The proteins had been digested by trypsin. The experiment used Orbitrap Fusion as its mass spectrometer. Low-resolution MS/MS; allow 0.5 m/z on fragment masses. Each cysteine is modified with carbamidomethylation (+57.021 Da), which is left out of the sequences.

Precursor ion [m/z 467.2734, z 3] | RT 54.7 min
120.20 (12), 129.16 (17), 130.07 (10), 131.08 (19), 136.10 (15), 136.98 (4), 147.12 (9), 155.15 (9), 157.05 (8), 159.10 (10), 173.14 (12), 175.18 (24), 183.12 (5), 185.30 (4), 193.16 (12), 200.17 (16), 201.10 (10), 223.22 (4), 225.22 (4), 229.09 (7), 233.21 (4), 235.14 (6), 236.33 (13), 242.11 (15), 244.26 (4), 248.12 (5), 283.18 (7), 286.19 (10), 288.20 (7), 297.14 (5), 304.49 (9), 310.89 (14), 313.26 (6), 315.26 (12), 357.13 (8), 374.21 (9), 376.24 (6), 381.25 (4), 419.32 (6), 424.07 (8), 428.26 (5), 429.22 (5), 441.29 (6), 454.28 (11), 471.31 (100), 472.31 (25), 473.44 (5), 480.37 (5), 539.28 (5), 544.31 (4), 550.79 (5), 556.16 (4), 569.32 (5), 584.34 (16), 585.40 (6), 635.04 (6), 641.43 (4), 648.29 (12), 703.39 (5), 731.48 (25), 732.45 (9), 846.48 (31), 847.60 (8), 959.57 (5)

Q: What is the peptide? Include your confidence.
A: IQAGALDFIPAKR
Probability: 0.99

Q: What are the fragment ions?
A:
ion	m/z
imm(F)	120.20
y1	175.18
b2-NH3	225.22
y4 2+	236.33
b2	242.11
y2-NH3	286.19
b3	313.26
y3	374.21
b5	441.29
y4-NH3	454.28
y4	471.31
y4 13C	472.31
y8 2+	480.37
y10 2+	544.31
y5	584.34
y5 13C	585.40
y6	731.48
y6 13C	732.45
y7	846.48
y7 13C	847.60
y8	959.57

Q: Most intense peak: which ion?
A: m/z 471.31 corresponds to y4, i.e. the last 4 residues (PAKR), charge 1+.

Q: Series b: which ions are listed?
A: b2, b3 and b5.

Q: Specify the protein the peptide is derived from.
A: 3-oxoacyl-[acyl-carrier-protein] reductase MabA (mabA, P71534), residues 206 to 218.

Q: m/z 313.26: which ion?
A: The peak at m/z 313.26 belongs to b3, i.e. the first 3 residues (IQA), charge 1+.